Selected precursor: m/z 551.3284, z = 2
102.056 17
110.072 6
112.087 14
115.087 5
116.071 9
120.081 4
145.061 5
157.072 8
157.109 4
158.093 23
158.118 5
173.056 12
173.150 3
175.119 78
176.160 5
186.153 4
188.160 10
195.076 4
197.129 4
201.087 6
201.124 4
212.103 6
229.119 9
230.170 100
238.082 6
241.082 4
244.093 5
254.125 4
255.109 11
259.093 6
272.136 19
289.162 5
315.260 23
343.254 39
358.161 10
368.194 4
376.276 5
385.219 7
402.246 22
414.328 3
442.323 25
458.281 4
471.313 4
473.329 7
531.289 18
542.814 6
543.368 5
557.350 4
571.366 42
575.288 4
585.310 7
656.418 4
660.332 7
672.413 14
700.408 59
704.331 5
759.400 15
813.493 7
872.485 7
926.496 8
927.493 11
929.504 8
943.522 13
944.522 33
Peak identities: 175.119 [y1 +R], 289.162 [y2 +N], 402.246 [y3 +I], 531.289 [y4 +E], 660.332 [y5 +E], 759.400 [y6 +V], 343.254 [b1 +(+229.16)-I], 442.323 [b2 +V], 571.366 [b3 +E], 700.408 [b4 +E], 813.493 [b5 +I], 157.109 [y1-H2O], 158.093 [y1-NH3], 272.136 [y2-NH3], 385.219 [y3-NH3], 315.260 [a1], 414.328 [a2], 543.368 [a3], 672.413 [a4], 542.814 [prec-NH3(2+)], 201.124 [int(VE-CO)], 229.119 [int(VE)], 241.082 [int(EE-H2O)], 259.093 [int(EE)], 358.161 [int(VEE)], 102.056 [Imm-E], 112.087 [Imm-R-NH3], 230.170 [tag ion]
Ranking:
1. (+229.16)-IVEEINR (tentative)
2. (+229.16)-LVEEINR (tentative)
The I/L forms fit the peaks equally well.
Measured neutral mass: 1100.642 Da

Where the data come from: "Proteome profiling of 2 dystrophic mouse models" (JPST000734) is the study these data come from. Species: Mus musculus. The sample: strain: C57BL/6 background; material: tibialis anterior muscle; health: mixed: healthy and Duchenne muscular dystrophy models; time: 80 weeks of age; multiplexed genotypes: wild type, mdx, mdx52 (3 mice each); fraction: IEF fraction 48. Protease for the digest: trypsin. Fragment spectra were generated by HCD and measured on Q Exactive.